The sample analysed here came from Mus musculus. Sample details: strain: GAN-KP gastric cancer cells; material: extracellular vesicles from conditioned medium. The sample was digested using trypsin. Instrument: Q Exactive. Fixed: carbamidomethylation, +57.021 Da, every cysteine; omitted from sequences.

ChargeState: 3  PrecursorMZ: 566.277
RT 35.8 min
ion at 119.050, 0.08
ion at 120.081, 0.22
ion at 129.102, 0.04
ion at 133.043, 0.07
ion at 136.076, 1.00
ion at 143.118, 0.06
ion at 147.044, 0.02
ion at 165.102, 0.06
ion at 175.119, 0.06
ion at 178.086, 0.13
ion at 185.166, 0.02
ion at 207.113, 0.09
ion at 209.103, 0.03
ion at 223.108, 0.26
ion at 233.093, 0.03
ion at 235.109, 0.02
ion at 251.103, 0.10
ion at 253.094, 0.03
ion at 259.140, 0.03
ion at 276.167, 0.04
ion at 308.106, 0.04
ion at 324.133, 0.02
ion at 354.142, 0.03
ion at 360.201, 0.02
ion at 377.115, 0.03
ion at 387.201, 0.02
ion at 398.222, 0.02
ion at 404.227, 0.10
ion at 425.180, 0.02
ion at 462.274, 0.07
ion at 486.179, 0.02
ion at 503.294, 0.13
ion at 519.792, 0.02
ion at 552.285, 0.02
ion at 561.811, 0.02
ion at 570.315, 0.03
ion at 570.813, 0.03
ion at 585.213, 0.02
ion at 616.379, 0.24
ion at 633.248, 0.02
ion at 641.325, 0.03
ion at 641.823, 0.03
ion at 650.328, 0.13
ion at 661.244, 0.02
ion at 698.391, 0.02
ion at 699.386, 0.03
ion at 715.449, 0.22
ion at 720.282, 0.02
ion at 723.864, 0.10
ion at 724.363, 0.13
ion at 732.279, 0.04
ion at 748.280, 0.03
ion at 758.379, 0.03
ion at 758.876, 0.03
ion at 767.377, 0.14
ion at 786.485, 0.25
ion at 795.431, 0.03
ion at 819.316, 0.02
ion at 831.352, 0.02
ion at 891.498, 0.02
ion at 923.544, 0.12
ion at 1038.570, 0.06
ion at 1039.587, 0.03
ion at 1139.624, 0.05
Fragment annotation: immonium F = 120.081, immonium C(cam) = 133.043, immonium Y = 136.076, y1 = 175.119, int SF-CO = 207.113, int HA = 209.103, a2 = 223.108, b2-H2O = 233.093, int SF = 235.109, b2 = 251.103, int DH = 253.094, y2-NH3 = 259.140, y2 = 276.167, int FC = 308.106, int DHA = 324.133, int TDH = 354.142, int CTD = 377.115, y3-NH3 = 387.201, y3 = 404.227, int TDHA = 425.180, y8^2+ = 462.274, y4 = 503.294, y9^2+ = 519.792, y10^2+ = 570.315, y10^2+ isotope = 570.813, y5 = 616.379, y11-H2O^2+ = 641.325, y11-H2O^2+ isotope = 641.823, y11^2+ = 650.328, y6 = 715.449, y12^2+ = 723.864, y12^2+ isotope = 724.363, y13-H2O^2+ = 758.379, y13-H2O^2+ isotope = 758.876, y13^2+ = 767.377, y7 = 786.485, y8 = 923.544, y9 = 1038.570, y10 = 1139.624
Putative peptide: YSFCTDHAVLVQTR
Assignment confidence: confident
Bond coverage: 13 of 13
Organism: Mus musculus
Precursor neutral mass: 1695.809 Da
Residues the ladder does not order: none